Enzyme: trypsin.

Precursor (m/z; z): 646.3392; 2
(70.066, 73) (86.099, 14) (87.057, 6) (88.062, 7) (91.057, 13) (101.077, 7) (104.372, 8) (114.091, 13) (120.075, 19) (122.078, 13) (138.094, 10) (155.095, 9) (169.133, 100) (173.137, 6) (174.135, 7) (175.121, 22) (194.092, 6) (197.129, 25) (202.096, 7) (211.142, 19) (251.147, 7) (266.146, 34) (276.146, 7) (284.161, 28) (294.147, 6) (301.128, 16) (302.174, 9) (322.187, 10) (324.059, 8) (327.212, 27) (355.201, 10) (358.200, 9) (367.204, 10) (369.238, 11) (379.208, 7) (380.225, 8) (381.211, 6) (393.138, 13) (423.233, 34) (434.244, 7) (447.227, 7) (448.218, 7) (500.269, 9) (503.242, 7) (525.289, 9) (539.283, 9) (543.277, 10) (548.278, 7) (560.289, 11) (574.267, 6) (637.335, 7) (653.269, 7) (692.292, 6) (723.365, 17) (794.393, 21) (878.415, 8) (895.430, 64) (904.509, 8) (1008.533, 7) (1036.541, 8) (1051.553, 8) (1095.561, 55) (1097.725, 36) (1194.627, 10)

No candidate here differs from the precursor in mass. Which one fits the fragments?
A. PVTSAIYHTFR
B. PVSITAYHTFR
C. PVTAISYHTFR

(B)
Count the b and y ions that match: 9 for A, 14 for B and 9 for C.

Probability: 99%
Peak assignments:
- 70.066: immonium P
- 86.099: immonium L/I
- 169.133: a2
- 175.121: y1
- 197.129: b2
- 266.146: b3-H2O
- 284.161: b3
- 301.128: internal-YH
- 302.174: internal-SIT
- 322.187: y2
- 423.233: y3
- 448.218: y7^2
- 539.283: y9-H2O^2
- 543.277: y4-NH3
- 548.278: y9^2
- 560.289: y4
- 637.335: prec-H2O^2
- 723.365: y5
- 794.393: y6
- 878.415: y7-NH3
- 895.430: y7
- 1008.533: y8
- 1095.561: y9
- 1194.627: y10